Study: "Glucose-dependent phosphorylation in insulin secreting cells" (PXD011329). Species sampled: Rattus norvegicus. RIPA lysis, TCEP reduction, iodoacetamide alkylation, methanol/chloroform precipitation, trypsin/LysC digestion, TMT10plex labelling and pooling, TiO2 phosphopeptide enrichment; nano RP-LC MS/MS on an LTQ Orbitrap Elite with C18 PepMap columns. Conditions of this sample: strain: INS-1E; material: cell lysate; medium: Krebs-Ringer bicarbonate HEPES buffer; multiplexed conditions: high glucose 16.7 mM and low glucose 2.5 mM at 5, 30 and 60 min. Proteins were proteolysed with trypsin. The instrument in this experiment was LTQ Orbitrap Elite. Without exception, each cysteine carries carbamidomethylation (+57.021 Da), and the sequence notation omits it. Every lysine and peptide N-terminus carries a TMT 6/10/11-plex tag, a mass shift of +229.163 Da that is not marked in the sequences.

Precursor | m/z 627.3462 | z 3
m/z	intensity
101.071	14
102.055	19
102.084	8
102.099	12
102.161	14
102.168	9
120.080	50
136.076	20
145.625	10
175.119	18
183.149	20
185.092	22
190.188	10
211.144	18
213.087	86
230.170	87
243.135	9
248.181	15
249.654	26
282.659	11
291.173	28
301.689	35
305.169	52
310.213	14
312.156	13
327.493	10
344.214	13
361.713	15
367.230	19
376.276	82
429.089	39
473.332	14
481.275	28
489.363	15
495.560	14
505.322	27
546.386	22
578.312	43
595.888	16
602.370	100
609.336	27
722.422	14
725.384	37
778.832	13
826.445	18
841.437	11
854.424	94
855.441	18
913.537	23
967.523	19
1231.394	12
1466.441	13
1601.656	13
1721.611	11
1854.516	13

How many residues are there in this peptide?
The peptide is 12 residues long.

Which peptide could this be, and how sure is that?
- NYAFEIPDVPEK | 0.99

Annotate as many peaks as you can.
102.06 → E immonium
120.08 → F immonium
136.08 → Y immonium
230.17 → tag ion
301.69 → y3++
312.16 → int PDV
344.21 → b1+
376.28 → y1+
505.32 → y2+
578.31 → b3+
602.37 → y3+
725.38 → b4+
854.42 → b5+